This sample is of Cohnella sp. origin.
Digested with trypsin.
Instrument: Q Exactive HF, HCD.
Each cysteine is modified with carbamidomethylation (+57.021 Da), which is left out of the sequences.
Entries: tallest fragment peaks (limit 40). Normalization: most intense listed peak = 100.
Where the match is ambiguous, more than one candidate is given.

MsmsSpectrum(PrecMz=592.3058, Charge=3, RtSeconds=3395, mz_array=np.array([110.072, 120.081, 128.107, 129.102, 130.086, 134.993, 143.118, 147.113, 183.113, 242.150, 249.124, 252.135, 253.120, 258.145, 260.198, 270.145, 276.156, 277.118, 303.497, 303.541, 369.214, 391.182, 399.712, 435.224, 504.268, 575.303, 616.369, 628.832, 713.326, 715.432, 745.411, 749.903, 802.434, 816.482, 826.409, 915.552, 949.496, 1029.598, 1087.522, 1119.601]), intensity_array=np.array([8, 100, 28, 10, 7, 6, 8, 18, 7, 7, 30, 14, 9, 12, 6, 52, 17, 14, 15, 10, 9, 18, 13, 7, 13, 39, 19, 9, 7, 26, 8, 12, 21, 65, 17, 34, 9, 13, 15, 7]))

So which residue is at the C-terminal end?
The residue is lysine (K).

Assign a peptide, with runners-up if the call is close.
FELEHGLFGGIAIDEK - 99%

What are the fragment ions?
110.07 imm. H, 120.08 imm. F, 129.10 y1-H2O, 130.09 y1-NH3, 147.11 y1, 242.15 internal GIA, 249.12 a2, 258.15 y2-H2O, 276.16 y2, 277.12 b2, 391.18 y3, 504.27 y4, 575.30 y5, 628.83 y12++, 713.33 b6, 745.41 y7, 749.90 y14++, 802.43 y8, 826.41 b7, 949.50 y9, 1087.52 b10, 1119.60 y11